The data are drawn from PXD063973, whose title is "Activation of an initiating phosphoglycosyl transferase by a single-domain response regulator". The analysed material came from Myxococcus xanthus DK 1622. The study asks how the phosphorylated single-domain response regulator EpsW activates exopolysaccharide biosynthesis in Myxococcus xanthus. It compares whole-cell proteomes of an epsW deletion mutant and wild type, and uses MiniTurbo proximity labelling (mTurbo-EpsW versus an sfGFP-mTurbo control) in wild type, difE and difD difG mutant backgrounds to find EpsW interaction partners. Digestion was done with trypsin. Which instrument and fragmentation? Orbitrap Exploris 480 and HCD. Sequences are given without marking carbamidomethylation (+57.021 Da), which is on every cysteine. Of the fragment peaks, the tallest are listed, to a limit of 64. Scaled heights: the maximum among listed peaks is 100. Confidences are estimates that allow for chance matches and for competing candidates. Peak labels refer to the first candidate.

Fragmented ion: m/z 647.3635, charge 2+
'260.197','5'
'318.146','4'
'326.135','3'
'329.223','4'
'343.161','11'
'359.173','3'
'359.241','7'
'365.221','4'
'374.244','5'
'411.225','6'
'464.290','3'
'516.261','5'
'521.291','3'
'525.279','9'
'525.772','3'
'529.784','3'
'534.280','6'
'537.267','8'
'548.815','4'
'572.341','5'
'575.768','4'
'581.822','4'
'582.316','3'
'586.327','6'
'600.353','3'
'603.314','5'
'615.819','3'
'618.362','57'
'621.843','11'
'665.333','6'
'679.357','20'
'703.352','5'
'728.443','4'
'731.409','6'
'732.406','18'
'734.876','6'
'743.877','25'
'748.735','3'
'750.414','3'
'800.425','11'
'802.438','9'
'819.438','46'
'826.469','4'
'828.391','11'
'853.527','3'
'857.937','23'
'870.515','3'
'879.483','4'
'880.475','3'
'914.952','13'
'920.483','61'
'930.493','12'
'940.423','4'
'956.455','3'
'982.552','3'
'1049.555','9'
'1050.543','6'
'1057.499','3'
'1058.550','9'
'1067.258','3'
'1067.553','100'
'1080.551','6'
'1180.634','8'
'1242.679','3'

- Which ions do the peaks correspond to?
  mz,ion
260.197,y2 +LK
464.290,y4 +GF
618.362,y6 +PG
732.406,y7 +N
819.438,y8 +S
920.483,y9 +T
1067.553,y10 +F
534.280,y10²⁺
1180.634,y11 +L
374.244,b3 +LLF
525.279,y10-H2O²⁺
525.772,y10-NH3²⁺
581.822,y11-H2O²⁺
359.173,internal-PGGF

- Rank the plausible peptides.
  LLFTSNPGGFLK
Conf.: 99%
Apparently also in the isolation window: LNDLEDALQQAKEDLAR (3+, m/z 648.00): b3 343.161, y3 359.241, y5 603.314, y6 731.409, y7 802.438, y11 1242.679